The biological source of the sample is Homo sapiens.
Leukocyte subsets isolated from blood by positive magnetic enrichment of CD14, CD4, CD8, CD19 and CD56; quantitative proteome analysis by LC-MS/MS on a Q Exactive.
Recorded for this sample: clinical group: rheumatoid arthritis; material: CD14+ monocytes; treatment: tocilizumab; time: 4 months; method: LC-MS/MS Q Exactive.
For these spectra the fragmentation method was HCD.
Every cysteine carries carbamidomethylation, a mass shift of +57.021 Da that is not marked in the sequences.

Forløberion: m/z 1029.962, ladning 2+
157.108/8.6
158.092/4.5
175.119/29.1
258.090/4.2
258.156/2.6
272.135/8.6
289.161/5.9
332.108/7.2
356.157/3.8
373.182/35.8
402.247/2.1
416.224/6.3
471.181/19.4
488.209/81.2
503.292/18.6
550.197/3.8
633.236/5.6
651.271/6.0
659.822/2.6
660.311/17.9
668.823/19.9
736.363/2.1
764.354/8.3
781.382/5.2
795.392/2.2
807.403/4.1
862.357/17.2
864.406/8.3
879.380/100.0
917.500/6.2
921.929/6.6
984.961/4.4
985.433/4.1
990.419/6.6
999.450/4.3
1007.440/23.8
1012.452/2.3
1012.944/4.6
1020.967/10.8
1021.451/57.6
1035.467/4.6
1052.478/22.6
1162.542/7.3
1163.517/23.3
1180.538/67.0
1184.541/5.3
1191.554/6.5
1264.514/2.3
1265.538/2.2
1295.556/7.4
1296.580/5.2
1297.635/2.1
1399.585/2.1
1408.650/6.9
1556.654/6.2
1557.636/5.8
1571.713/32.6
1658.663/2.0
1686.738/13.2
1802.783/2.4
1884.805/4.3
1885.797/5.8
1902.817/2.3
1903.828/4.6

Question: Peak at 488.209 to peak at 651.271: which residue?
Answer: They sit 163.062 apart, and that matches tyrosine (Y) (residue mass 163.063).

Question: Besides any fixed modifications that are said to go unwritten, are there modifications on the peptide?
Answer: No, none.

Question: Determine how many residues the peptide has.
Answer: The peptide has 16 residues.

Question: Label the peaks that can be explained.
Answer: y1+ +R 175.119; y2+ +N 289.161; y3+ +I 402.247; y4+ +T 503.292; y6+ +YE 795.392; y8+ +PC 1052.478; y9+ +Q 1180.538; y10+ +D 1295.556; y11+ +L 1408.650; y12+ +Y 1571.713; y13+ +D 1686.738; y15+ +TD 1902.817; b2+ +RT 258.156; b3+ +D 373.182; b4+ +D 488.209; b5+ +Y 651.271; b6+ +L 764.354; b7+ +D 879.380; b8+ +Q 1007.440; b10+ +PC 1264.514; b15+ 1884.805; y1-H2O+ 157.108; y1-NH3+ 158.092; y2-NH3+ 272.135; y9-NH3+ 1163.517; y15-NH3+ 1885.797; b3-NH3+ 356.157; b4-NH3+ 471.181; b7-NH3+ 862.357; b8-NH3+ 990.419; a6+ 736.363; precursor-NH3++ 1021.451; int. PC 258.090; int. TDD 332.108; int. PCYE 550.197; y15+ 13C 1903.828

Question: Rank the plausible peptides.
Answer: RTDDYLDQPCYETINR
Posterior probability: 0.99

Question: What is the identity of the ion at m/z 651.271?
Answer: The ion at m/z 651.271 is b5+, corresponding to the first 5 residues (RTDDY), charge 1+.

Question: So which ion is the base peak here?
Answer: m/z 879.380 corresponds to b7+, i.e. the first 7 residues (RTDDYLD), charge 1+.

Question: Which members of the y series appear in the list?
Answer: y1, y2, y3, y4, y6, y8, y9, y10, y11, y12, y13 and y15.

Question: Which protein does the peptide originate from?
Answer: Rab GDP dissociation inhibitor beta (GDI2, P50395), residues 193 to 208.